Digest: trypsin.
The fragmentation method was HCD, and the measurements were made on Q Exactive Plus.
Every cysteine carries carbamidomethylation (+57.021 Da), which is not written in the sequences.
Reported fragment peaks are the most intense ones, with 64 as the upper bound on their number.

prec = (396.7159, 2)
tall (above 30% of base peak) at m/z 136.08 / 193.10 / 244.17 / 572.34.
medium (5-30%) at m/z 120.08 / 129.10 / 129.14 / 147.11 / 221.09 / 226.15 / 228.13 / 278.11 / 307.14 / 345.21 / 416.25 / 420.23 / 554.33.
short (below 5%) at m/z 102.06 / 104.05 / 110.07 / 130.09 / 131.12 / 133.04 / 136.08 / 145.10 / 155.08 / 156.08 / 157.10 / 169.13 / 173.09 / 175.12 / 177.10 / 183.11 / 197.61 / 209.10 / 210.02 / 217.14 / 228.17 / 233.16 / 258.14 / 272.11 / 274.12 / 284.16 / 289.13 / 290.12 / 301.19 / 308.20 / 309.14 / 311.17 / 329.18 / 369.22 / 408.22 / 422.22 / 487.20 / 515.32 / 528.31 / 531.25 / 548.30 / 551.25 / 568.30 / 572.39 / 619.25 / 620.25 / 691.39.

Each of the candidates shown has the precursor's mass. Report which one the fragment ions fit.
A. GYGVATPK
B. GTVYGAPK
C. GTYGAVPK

GYGVATPK, listed as A. b and y ions with a match: 8 for A, 3 for B and 2 for C.

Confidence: 99%
Fragment ions: y1-18 (129.10), y1-17 (130.09), immonium Y (136.08), int(AT-28) (145.10), y1 (147.11), int(AT-18) (155.08), int(GV) (157.10), int(AT) (173.09), a2 (193.10), b2 (221.09), y2-18 (226.15), int(GVA) (228.13), y2 (244.17), b3 (278.11), int(GVAT) (329.18), y3 (345.21), y4 (416.25), y5 (515.32), b6-18 (531.25), y6-18 (554.33), y6 (572.34)